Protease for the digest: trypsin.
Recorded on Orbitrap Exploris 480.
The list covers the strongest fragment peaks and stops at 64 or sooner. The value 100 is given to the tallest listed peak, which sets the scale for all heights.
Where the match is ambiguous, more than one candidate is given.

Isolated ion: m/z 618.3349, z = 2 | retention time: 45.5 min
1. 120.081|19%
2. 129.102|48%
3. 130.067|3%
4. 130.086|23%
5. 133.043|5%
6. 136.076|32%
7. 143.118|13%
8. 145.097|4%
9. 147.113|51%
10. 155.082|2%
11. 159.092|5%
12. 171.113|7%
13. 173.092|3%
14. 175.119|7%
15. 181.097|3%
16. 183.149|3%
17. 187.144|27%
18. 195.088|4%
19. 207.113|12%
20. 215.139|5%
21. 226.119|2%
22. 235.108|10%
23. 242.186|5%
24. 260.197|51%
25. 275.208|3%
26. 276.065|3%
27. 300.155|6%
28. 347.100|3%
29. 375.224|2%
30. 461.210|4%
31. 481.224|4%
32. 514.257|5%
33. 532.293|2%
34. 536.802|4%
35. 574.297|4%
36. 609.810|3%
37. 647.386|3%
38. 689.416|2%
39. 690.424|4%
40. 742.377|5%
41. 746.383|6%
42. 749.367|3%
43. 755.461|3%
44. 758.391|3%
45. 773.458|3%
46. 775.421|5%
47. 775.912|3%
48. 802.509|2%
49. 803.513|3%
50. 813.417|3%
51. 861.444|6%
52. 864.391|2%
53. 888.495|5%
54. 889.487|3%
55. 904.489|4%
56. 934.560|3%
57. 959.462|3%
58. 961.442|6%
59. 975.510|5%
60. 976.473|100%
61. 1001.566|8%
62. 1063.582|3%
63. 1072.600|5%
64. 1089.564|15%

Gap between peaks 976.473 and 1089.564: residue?
Subtraction gives 113.091, which matches the residue mass of leucine or isoleucine (L/I) (113.084).

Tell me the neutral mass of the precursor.
1234.655 Da, calculated as (m/z − 1.00728) × 2.

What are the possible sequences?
{"YALN(+0.98)RIEDIK": "95%"}

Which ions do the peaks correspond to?
129.102 → y1-H2O
130.086 → y1-NH3
136.076 → Imm-Y
147.113 → y1
207.113 → a2
235.108 → b2
242.186 → y2-H2O
260.197 → y2
300.155 → int(ALN(+0.98))
375.224 → y3
536.802 → y9++
773.458 → y6
861.444 → b7
976.473 → b8
1001.566 → y8
1072.600 → y9
1089.564 → b9

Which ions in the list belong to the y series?
y1, y2, y3, y6, y8 and y9.